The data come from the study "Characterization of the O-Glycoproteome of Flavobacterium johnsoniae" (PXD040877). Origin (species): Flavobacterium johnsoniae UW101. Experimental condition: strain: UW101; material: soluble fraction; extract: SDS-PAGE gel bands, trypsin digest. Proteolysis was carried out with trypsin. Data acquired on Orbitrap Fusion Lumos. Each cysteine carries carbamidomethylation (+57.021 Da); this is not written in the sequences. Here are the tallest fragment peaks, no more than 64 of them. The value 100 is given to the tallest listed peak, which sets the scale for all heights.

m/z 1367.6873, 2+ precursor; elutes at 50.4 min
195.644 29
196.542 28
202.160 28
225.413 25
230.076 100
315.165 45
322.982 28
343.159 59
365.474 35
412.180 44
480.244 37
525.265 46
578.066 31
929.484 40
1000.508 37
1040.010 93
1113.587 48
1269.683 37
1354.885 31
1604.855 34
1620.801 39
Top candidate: DNIISLPPTYGMYGVLANINAVENR (90%)
Modified residues: none
Molecular formula: C121H192N32O38S
Precursor mass error: -7.1 ppm
Matched intensity: 61%
Cleavages seen: 8 of 24
Source protein: Histidinol-phosphate aminotransferase (hisC, A5FFY0)
Location: 98-122
Precursor neutral mass: 2733.360 Da
Order not fixed by the main ion series: D1-N2, I4-L6, P7-Y10, G11-Y13, G14-V15, N18-R25
Marked peaks: b2 at 230.076 | a3 at 315.165 | b3 at 343.159 | b5-H2O at 525.265 | y8 at 929.484 | y9 at 1000.508 | y19 2+ at 1040.010 | y10 at 1113.587 | y12 at 1269.683 | y15 at 1620.801